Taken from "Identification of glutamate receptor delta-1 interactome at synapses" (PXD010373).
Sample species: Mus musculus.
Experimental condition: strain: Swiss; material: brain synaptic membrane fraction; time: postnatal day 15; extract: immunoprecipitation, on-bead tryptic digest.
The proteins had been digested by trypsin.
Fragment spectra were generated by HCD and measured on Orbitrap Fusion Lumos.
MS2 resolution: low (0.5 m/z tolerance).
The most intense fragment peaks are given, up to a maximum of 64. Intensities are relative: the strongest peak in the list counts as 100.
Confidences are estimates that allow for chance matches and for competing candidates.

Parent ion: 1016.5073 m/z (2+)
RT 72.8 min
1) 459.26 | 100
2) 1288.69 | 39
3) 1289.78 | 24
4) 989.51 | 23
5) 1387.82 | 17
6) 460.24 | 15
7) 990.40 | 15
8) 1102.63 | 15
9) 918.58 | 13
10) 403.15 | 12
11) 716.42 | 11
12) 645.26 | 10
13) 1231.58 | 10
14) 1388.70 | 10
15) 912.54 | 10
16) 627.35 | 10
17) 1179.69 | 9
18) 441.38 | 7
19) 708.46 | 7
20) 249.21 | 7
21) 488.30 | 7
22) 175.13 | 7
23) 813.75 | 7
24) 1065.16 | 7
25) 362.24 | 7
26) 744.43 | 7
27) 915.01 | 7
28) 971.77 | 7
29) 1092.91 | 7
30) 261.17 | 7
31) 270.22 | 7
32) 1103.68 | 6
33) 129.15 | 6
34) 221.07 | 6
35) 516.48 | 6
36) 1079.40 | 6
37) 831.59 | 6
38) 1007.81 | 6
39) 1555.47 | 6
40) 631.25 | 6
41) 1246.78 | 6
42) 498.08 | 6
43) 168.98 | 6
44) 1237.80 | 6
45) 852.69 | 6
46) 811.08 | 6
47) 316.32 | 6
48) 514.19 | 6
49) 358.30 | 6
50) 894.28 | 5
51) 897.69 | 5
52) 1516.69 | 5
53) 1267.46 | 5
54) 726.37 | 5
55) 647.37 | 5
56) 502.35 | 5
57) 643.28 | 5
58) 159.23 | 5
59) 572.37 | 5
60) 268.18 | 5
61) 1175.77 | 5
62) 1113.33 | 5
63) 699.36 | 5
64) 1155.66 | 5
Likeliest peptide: SSLDLEVGEIASDGSIPTNK, very high, 99%
Mods: none; Formula: C85H142N22O35; Precursor mass error: -0.4 ppm; Share of listed intensity explained: 66%; Cleavages seen: 15 of 19; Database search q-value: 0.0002; Protein: Intermembrane lipid transfer protein VPS13C (Vps13c, Q8BX70); Protein positions: 2873-2892; Measured neutral mass: 2031.000 Da
Fragment assignments:
m/z 459.26: y4
m/z 1288.69: y13
m/z 1289.78: y13 M+1
m/z 989.51: y10
m/z 1387.82: y14
m/z 460.24: y4 M+1
m/z 990.40: y10 M+1
m/z 1102.63: y11
m/z 918.58: y9
m/z 403.15: b4
m/z 716.42: y7
m/z 645.26: b6
m/z 1231.58: y12
m/z 1388.70: y14 M+1
m/z 912.54: b9-H2O
m/z 627.35: b6-H2O
m/z 488.30: a5
m/z 175.13: b2
m/z 362.24: y3
m/z 744.43: b7
m/z 261.17: y2
m/z 270.22: b3-H2O
m/z 1103.68: y11 M+1
m/z 129.15: y1-H2O
m/z 831.59: y8
m/z 1516.69: y15
m/z 726.37: b7-H2O
m/z 572.37: y5
m/z 699.36: y7-NH3